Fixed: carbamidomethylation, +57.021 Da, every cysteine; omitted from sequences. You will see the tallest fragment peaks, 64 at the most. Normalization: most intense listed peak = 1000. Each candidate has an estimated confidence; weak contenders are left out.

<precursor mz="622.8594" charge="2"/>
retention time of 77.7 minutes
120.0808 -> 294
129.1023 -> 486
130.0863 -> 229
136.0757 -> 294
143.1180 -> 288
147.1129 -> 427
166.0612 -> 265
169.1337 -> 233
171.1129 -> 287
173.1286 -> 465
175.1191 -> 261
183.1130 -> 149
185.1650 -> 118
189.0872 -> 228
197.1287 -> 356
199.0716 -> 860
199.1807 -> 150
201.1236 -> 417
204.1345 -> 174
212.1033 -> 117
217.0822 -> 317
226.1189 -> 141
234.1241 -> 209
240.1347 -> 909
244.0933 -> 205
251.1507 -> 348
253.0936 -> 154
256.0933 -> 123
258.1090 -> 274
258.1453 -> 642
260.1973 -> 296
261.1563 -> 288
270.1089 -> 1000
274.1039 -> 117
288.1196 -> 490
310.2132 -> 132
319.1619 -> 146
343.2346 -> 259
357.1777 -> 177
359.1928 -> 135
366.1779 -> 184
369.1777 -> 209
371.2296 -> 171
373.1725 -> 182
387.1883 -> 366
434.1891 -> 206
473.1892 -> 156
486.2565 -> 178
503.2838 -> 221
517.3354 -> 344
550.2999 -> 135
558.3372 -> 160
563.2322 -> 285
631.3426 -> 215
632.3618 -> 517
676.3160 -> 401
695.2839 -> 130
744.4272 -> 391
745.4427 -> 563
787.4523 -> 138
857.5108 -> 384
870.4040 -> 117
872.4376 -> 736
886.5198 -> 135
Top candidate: LGSEIIN[Deamidated]SGIIK [0.99]
Modifications: deamidation on N7; Calculated monoisotopic mass: 1243.7024 Da; Explained intensity: 37%; Species: Fusobacterium nucleatum
Annotated peaks: [(147.11, "y1"), (260.20, "y2"), (517.34, "y5"), (632.36, "y6"), (745.44, "y7"), (171.11, "b2"), (258.15, "b3"), (387.19, "b4"), (872.44, "b9"), (129.10, "y1-H2O"), (130.09, "y1-NH3"), (240.13, "b3-H2O"), (369.18, "b4-H2O"), (143.12, "a2"), (359.19, "a4"), (256.09, "internal GSE-H2O"), (274.10, "internal GSE"), (371.23, "internal SGII"), (373.17, "internal IN[Deamidated]SG")]

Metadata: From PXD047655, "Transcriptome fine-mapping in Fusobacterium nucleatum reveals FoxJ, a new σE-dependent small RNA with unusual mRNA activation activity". Taxon: Fusobacterium nucleatum subsp. nucleatum ATCC 23726. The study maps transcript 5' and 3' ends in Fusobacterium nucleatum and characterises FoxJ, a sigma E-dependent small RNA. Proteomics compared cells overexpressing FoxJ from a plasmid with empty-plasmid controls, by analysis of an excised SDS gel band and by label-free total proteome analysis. The sample: strain: ATCC 23726; material: cells; genome: NZ_CP028109.1. The protease here was trypsin. The instrument in this experiment was Orbitrap Fusion; ions were fragmented by HCD.